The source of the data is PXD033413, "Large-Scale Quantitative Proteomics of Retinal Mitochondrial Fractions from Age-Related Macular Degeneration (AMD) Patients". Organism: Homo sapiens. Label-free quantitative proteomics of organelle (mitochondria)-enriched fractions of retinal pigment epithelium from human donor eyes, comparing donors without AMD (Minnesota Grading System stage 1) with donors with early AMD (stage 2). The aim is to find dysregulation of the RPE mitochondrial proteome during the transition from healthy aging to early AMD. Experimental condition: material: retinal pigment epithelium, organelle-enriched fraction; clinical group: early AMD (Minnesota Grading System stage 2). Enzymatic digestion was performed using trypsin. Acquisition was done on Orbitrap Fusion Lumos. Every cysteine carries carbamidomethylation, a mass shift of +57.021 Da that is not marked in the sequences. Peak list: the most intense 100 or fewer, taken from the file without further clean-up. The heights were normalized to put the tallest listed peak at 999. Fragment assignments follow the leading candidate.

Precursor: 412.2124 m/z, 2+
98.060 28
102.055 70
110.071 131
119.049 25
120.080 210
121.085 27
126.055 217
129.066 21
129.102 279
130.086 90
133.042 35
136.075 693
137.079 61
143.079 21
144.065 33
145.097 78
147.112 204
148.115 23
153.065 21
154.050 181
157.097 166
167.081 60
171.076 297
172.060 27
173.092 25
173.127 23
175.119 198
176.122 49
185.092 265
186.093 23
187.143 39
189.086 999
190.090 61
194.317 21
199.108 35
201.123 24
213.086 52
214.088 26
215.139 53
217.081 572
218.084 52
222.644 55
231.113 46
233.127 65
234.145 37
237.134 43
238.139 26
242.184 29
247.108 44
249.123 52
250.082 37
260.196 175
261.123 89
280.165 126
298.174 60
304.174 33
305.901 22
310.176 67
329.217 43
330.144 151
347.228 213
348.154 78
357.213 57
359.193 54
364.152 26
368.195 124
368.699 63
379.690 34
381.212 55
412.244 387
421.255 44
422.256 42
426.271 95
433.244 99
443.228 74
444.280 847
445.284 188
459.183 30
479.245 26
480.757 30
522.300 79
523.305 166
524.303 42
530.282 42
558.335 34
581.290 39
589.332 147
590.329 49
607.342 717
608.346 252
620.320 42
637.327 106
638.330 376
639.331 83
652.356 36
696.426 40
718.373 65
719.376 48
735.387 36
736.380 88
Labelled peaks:
- a2, 189.086
- y4, 444.280
- y5, 607.342
- imm Y, 136.075
- b2, 217.081
- y1-H2O, 129.102
- internal-PS, 185.092
- y5 isotope, 608.346
- y3, 347.228
- y1, 147.112
- y4 isotope, 445.284
- y2, 260.196
- internal-PS-CO, 157.097
- internal-YPS-H2O, 330.144
- y5-H2O, 589.332
- internal-PSI-H2O, 280.165
- y4-H2O, 426.271
- y1-NH3, 130.086
- internal-YP, 261.123
- y6, 736.380
- internal-YPS, 348.154
- imm E, 102.055
- internal-YP-CO, 233.127
- y6-H2O, 718.373
- imm Y isotope, 137.079
- a2 isotope, 190.090
- internal-PSI, 298.174
- internal-PS-H2O, 167.081
- y4++, 222.644
- b2 isotope, 218.084
- y6-H2O isotope, 719.376
- y3-H2O, 329.217
- y5++, 304.174
- b4-H2O, 459.183
- y2-H2O, 242.184
- internal-SI, 201.123
- internal-PS isotope, 186.093
- y1 isotope, 148.115
- internal-SI-CO, 173.127
Best candidate: SEYPSIK
Estimated confidence: 99%
Other contenders: none found
Modified residues: none; Error: -2.5 ppm; Share of listed intensity explained: 62%; Bonds covered: 6 of 6; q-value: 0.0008; Protein match: NPC intracellular cholesterol transporter 2 (NPC2, P61916); Taxon: Homo sapiens; Neutral mass: 822.410 Da